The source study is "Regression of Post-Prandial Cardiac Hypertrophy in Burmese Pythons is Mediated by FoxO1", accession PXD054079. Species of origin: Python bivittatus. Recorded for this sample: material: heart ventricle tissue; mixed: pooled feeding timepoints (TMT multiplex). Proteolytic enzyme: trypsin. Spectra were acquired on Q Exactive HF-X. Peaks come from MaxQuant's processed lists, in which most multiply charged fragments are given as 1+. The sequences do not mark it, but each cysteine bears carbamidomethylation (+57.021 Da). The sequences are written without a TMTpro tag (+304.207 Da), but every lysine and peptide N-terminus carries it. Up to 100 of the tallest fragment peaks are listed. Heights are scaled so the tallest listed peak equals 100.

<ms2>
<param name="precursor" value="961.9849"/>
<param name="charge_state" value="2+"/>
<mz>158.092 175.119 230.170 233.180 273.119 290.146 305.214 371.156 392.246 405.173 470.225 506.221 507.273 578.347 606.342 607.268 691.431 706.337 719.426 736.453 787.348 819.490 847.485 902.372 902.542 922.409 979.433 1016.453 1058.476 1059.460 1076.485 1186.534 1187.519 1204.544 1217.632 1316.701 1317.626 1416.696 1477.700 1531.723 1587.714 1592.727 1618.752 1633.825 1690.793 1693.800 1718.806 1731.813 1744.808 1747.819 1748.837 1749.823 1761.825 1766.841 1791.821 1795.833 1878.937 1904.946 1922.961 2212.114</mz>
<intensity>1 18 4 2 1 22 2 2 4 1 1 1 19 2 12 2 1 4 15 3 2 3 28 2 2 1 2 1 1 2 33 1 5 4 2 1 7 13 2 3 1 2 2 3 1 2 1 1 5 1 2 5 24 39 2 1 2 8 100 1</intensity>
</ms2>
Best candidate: SDVLQPGSEVTTDDR
Certainty: 99%
Molecular formula: C73[13C]7H132N20[15N]2O32 | Matched intensity: 73% | Cleavages seen: 13 of 14 | Protein match: Protein transport protein Sec24C isoform X1 (SEC24C, A0A9F5MXI7) | Species: Python bivittatus | Neutral mass: 1921.955 Da | Order not shown by the fragments: S8-E9
Annotated peaks:
| m/z | ion |
|---|---|
| 158.092 | y_1-NH3 |
| 175.119 | y_1 |
| 273.119 | y_2-NH3 |
| 290.146 | y_2 |
| 305.214 | cleaved tag |
| 371.156 | PGSE internal |
| 392.246 | b_1 |
| 405.173 | y_3 |
| 470.225 | PGSEV internal |
| 506.221 | y_4 |
| 507.273 | b_2 |
| 578.347 | a_3 |
| 606.342 | b_3 |
| 607.268 | y_5 |
| 691.431 | a_4 |
| 706.337 | y_6 |
| 719.426 | b_4 |
| 819.490 | a_5 |
| 847.485 | b_5 |
| 922.409 | y_8 |
| 979.433 | y_9 |
| 1058.476 | y_10-H2O |
| 1059.460 | y_10-NH3 |
| 1076.485 | y_10 |
| 1186.534 | y_11-H2O |
| 1187.519 | y_11-NH3 |
| 1204.544 | y_11 |
| 1217.632 | b_9 |
| 1316.701 | b_10 |
| 1317.626 | y_12 |
| 1416.696 | y_13 |
| 1531.723 | y_14 |
| 1633.825 | b_13 |
| 1731.813 | b_14-NH3 |
| 1748.837 | b_14 |
| 1922.961 | precursor |